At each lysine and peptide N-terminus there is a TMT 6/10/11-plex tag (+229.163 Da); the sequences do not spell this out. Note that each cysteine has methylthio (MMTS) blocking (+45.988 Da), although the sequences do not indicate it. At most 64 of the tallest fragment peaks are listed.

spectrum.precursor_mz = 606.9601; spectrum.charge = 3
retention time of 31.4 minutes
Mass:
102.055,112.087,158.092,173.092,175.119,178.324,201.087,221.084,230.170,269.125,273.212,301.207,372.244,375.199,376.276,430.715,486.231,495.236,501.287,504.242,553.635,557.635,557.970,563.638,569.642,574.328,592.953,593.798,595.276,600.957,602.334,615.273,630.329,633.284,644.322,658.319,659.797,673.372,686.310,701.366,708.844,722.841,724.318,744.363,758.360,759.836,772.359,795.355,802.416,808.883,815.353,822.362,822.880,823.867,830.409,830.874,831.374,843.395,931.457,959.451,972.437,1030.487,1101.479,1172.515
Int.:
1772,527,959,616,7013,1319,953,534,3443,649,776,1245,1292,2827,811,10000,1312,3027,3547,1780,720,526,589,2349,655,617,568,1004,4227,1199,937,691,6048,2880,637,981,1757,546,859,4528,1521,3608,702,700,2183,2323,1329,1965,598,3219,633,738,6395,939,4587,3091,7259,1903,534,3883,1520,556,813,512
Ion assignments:
175.12 → y1+
375.20 → y3+
504.24 → y4+
633.28 → y5+
430.72 → y7++
495.24 → y8++
595.28 → y10++
659.80 → y11++
724.32 → y12++
759.84 → y13++
301.21 → b1+
372.24 → b2+
501.29 → b3+
630.33 → b4+
701.37 → b5+
830.41 → b6+
959.45 → b7+
1030.49 → b8+
593.80 → b9++
658.32 → b10++
722.84 → b11++
758.36 → b12++
822.88 → b13++
158.09 → y1-NH3+
486.23 → y4-H2O+
615.27 → y5-H2O+
772.36 → y6-NH3+
843.40 → y7-NH3+
972.44 → y8-NH3+
1101.48 → y9-NH3+
1172.52 → y10-NH3+
273.21 → a1+
602.33 → a4+
673.37 → a5+
802.42 → a6+
931.46 → a7+
600.96 → prec-H2O+++
173.09 → int AE-CO
201.09 → int AE
102.06 → E immonium
112.09 → R-NH3 immonium
230.17 → cleaved tag
Ranked matches:
* AAEEAEEAREQ(+0.98)AER: 0.99
Modifications: deamidation on Q11 | Calculated monoisotopic mass: 1817.8594 Da | Mass error: -0.5 ppm | Bond coverage: 13 of 13 | Source protein: Plectin (Plec, Q9QXS1) | Location: 2234-2247 | Species: Mus musculus | Measured neutral mass: 1817.858 Da | Order taken from the database: none

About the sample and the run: Sample species: Mus musculus. Experimental condition: strain: C57BL/6J; material: quadriceps muscle; extract: TiO2 phosphopeptide enrichment (acetyl-lysine flow-through); sex: male; mixed groups: young, aged, aged + Corylin, pooled reference. Protease used: trypsin. Recorded on Orbitrap Fusion Lumos.